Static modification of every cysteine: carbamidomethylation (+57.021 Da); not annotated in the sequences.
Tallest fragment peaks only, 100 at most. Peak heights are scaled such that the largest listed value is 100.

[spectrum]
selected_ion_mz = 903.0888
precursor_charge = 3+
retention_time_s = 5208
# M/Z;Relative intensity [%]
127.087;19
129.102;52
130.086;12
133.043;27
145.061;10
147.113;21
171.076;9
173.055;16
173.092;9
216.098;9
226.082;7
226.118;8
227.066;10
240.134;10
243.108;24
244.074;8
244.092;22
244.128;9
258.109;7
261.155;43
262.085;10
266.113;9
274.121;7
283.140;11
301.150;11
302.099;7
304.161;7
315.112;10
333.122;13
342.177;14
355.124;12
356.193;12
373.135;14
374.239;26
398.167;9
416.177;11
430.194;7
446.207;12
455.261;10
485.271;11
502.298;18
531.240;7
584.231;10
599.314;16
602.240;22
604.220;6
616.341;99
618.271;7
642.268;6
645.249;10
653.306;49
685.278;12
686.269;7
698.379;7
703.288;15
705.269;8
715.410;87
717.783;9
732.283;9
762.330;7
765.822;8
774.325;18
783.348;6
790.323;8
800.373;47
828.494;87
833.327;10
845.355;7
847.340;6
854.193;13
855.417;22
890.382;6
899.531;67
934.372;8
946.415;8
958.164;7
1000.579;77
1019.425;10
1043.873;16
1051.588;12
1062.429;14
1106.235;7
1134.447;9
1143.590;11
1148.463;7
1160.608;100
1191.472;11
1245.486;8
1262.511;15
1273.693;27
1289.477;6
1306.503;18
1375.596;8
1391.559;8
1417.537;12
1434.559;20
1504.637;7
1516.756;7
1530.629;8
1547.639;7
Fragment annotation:
129.102,y1-H2O
130.086,y1-NH3
133.043,Imm-C(cam)
145.061,a1
147.113,y1
173.055,b1
173.092,internal-TA
216.098,internal-SQ
243.108,internal-NQ
244.074,internal-CT-H2O
244.092,internal-DQ
244.128,y2-NH3
258.109,internal-QE
261.155,y2
262.085,internal-CT
274.121,internal-LC
283.140,b2-H2O
301.150,b2
302.099,internal-DGE
315.112,internal-CTA-H2O
333.122,internal-CTA
342.177,internal-VNQ
355.124,internal-QED-H2O
356.193,internal-NQL
373.135,internal-QED
374.239,y3
398.167,b3-H2O
416.177,b3
430.194,internal-KDGE
446.207,internal-LCTA
455.261,internal-LVNQ
485.271,y4-NH3
502.298,y4
584.231,b5-H2O
599.314,y5-NH3
602.240,b5
616.341,y5
685.278,b6-H2O
698.379,y6-NH3
703.288,b6
715.410,y6
717.783,b13²⁺
762.330,a7
774.325,b14²⁺
790.323,b7
828.494,y7
847.340,b8
899.531,y8
934.372,b9
1000.579,y9
1062.429,b10
1143.590,y10-NH3
1160.608,y10
1191.472,b11
1273.693,y11
1289.477,b12-NH3
1306.503,b12
1417.537,b13-NH3
1434.559,b13
1530.629,b14-NH3
1547.639,b14
Top hit: [Carbamyl]-EKDGETSGSQEDQLCTALVNQLNK
Reliability: 85%
Elemental formula: C108H179N33O46S
Monoisotopic mass: 2706.2403 Da
Precursor mass error: +1.6 ppm
Share of listed intensity explained: 75%
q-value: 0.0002
Residues whose order the peaks leave open: G4-E5

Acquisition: Enzyme used for proteolysis: trypsin. Spectra were acquired by HCD fragmentation; the instrument was Orbitrap Exploris 480.